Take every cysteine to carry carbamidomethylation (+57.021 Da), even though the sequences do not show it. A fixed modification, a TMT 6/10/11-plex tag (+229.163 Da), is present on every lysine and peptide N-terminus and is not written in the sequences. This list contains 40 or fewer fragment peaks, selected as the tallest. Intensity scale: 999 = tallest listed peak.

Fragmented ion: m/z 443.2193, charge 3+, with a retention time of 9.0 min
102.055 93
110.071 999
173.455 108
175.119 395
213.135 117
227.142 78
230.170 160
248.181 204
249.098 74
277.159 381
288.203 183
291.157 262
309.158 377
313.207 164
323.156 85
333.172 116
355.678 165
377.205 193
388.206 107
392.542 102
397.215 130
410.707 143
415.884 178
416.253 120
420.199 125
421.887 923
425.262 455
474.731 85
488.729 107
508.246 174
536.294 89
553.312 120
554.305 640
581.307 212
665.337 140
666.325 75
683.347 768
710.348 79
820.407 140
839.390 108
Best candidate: M(ox)MHEEHLR (confidence 98%)
Modifications: oxidation on M1; Error: -1.1 ppm; Matched intensity: 69%; Bond coverage: 7 of 7; Order not fixed by the main ion series: none
Fragment matches:
immonium E	102.055
immonium H	110.071
y1	175.119
y3^2+	213.135
cleaved tag	230.170
y2	288.203
b3^2+	323.156
y5-18^2+	333.172
b1	377.205
y6^2+	410.707
precursor-64^3+	421.887
y3	425.262
b2	508.246
y4-18	536.294
y4	554.305
b3-64	581.307
y5-18	665.337
y5-17	666.325
y5	683.347
b4-64	710.348
y6	820.407
b5-64	839.390

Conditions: The sample analysed here came from Homo sapiens. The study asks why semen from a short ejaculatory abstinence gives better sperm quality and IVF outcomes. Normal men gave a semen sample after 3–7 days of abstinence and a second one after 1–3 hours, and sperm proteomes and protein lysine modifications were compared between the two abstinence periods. Recorded for this sample: material: sperm from semen; clinical group: normal. For digestion, trypsin was used. The mass spectrometer used was Orbitrap Fusion, with HCD as the fragmentation method.